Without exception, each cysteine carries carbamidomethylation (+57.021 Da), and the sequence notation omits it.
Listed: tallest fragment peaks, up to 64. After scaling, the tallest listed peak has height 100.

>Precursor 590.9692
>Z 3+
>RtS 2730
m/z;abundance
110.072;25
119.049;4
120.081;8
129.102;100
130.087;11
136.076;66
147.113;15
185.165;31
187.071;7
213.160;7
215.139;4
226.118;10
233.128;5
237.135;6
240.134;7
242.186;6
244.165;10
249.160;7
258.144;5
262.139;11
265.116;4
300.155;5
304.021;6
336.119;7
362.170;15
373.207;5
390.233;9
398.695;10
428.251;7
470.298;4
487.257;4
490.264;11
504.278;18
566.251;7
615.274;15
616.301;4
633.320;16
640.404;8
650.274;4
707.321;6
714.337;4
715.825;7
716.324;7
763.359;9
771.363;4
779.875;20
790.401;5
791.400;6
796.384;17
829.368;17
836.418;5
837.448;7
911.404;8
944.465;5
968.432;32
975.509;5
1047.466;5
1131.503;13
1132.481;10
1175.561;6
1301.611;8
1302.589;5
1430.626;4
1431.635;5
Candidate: VLKEGLYGDYENKDK - 99%
Mods: none | Theoretical neutral mass: 1769.8836 Da | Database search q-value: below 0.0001 | Protein's organism: Helicobacter cinaedi | Precursor neutral mass: 1769.886 Da
Fragment assignments: 129.102 = y1-18, 136.076 = imm. Y, 968.432 = y8, 185.165 = a2, 779.875 = y13^2+, 504.278 = y4, 796.384 = y6, 633.320 = y5, 147.113 = y1, 1131.503 = y9, 130.087 = y1-17, 262.139 = y2, 398.695 = y6^2+, 390.233 = y3, 911.404 = y7, 1301.611 = y11, 640.404 = b6, 187.071 = internal EG, 336.119 = internal YGD, 213.160 = b2, 428.251 = internal LKEG, 716.324 = y12^2+ isotope, 240.134 = internal KE-18, 566.251 = y9^2+, 715.825 = y12^2+, 242.186 = internal LK, 300.155 = internal EGL, 836.418 = y14^2+, 975.509 = b9, 373.207 = y3-17, 258.144 = internal KE, 487.257 = y4-17, 616.301 = y5-17, 470.298 = b4, 771.363 = y13-17^2+

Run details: The sample comes from Helicobacter cinaedi CCUG 18818 = ATCC BAA-847. Conditions of this sample: strain: ATCC BAA-847. Proteins were digested with trypsin. Data were collected on Q Exactive HF.